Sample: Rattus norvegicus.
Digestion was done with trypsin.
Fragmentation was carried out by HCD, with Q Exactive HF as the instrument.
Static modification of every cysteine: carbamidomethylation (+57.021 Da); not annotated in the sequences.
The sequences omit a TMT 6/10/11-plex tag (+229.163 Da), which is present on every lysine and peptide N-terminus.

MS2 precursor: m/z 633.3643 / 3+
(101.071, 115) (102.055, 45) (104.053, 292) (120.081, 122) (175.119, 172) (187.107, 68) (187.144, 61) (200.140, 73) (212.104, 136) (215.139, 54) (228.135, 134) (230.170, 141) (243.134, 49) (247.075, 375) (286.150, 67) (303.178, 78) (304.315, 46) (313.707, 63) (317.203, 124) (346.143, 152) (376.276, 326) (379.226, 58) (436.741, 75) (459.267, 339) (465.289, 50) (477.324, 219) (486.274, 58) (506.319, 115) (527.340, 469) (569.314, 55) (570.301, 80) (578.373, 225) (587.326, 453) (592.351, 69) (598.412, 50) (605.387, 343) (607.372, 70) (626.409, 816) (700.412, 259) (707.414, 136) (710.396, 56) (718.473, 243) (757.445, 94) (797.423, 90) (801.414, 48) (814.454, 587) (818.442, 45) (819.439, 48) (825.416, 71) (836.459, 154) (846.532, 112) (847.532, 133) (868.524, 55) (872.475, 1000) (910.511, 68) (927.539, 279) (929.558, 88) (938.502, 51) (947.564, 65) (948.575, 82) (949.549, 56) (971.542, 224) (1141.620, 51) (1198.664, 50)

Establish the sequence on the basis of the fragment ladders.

Precursor (3+) at m/z 633.3643: neutral mass 1897.071 Da.

For the y series, read from the C-terminus and start from water plus a proton (19.018):
y1 175.119: +156.101 = R
y2 303.178: +128.059 = Q
y(n) 459.267: +156.089 = a gap, perhaps R, or G + V
y(n) 587.326: +128.059 = Q
y(n) 700.412: +113.086 = L/I
y(n) 814.454: +114.042 = N
y(n) 927.539: +113.085 = L/I
Step from the final y ion to the whole peptide (MH+): 970.54 = a gap, not read here

b ladder, read from the N-terminal end, beginning with a proton (1.007):
b1 317.203: +316.196 = S with the terminal +229.16
b3 527.340: +210.137 = a gap, perhaps L/I + P
b4 626.409: +99.069 = V
b5 757.445: +131.036 = M
b6 872.475: +115.030 = D
b7 971.542: +99.067 = V
b9 1198.664: +227.122 = a gap, perhaps A + R, or L/I + N, or Q + V

Putting the steps together: S[210.137]VMDVLNLQ[156.089]QR. This is not a full sequence. Each L may be isoleucine.

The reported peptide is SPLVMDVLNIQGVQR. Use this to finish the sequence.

PL weighs 210.137, for the gap of 210.137.
GV weighs 156.090, for the gap of 156.089.
The whole peptide comes to 1897.066 Da, against 1897.071 measured.

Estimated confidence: confident
Ions assigned: b6 872.475; b4 626.409; y7 814.454; b3 527.340; y5 587.326; int MD 247.075; y4 459.267; Imm-M 104.053; y8 927.539; y6 700.412; b7 971.542; y1 175.119; int VMD 346.143; whole tag 230.170; int LN 228.135; b1 317.203; Imm-Q 101.071; b5 757.445; y7-NH3 797.423; y5-NH3 570.301; y2 303.178; int LN-CO 200.140; y8-NH3 910.511; y2-NH3 286.150; a4 598.412; b9 1198.664
Another precursor seems to contribute: LYVIQTLEETTK [z=3] - y1 376.276; y2 477.324; b2 506.319; y3 578.373; b3 605.387; y4 707.414; b4 718.473; y5 836.459; b5 846.532